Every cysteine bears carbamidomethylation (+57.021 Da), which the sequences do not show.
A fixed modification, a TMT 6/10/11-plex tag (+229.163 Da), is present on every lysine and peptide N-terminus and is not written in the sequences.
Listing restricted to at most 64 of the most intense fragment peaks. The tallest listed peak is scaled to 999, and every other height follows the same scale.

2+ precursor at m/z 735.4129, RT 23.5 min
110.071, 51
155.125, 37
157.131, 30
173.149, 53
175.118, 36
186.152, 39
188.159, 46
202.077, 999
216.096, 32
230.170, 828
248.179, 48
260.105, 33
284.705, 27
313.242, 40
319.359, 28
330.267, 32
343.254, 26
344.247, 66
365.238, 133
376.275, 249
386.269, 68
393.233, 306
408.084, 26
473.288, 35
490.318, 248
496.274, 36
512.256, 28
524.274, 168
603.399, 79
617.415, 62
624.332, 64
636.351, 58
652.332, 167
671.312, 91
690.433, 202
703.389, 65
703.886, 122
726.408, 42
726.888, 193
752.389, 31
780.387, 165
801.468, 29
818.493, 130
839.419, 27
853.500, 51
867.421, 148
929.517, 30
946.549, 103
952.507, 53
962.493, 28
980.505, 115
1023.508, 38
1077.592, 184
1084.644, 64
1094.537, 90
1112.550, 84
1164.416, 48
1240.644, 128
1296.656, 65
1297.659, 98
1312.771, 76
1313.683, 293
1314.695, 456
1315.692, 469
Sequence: YMQQSINK 0.99
Mods: only the fixed ones; Calculated monoisotopic mass: 1468.8114 Da; Intensity explained: 45%; Specificity: one end was not made by the enzyme
Ions assigned:
110.071, 51 ?
155.125, 37 ?
157.131, 30 ?
173.149, 53 ?
175.118, 36 ?
186.152, 39 ?
188.159, 46 ?
202.077, 999 ?
216.096, 32 ?
230.170, 828 whole tag
248.179, 48 ?
260.105, 33 ?
284.705, 27 ?
313.242, 40 ?
319.359, 28 ?
330.267, 32 ?
343.254, 26 ?
344.247, 66 ?
365.238, 133 a1
376.275, 249 y1
386.269, 68 ?
393.233, 306 b1
408.084, 26 ?
473.288, 35 y2-NH3
490.318, 248 y2
496.274, 36 a2
512.256, 28 ?
524.274, 168 b2
603.399, 79 y3
617.415, 62 ?
624.332, 64 a3
636.351, 58 ?
652.332, 167 b3
671.312, 91 ?
690.433, 202 y4
703.389, 65 ?
703.886, 122 ?
726.408, 42 parent-H2O++
726.888, 193 ?
752.389, 31 ?
780.387, 165 b4
801.468, 29 y5-NH3
818.493, 130 y5
839.419, 27 ?
853.500, 51 ?
867.421, 148 b5
929.517, 30 y6-NH3
946.549, 103 y6
952.507, 53 a6
962.493, 28 b6-H2O
980.505, 115 b6
1023.508, 38 ?
1077.592, 184 y7
1084.644, 64 ?
1094.537, 90 ?
1112.550, 84 ?
1164.416, 48 ?
1240.644, 128 ?
1296.656, 65 ?
1297.659, 98 ?
1312.771, 76 ?
1313.683, 293 ?
1314.695, 456 ?
1315.692, 469 ?

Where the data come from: The origin of the sample is Chryseobacterium sp. P567. Cells lysed in 8 M urea/1% SDS with sonication, BCA quantified, reduced, alkylated, digested; peptides TMT-labelled, pooled, fractionated by high-pH C18 UPLC; fractions analysed on Orbitrap Exploris 480. The sample: strain: WX1; material: cells; time: 24 h; medium: doxycycline degradation medium. The enzyme used for digestion was trypsin. Instrument: Orbitrap Exploris 480, HCD.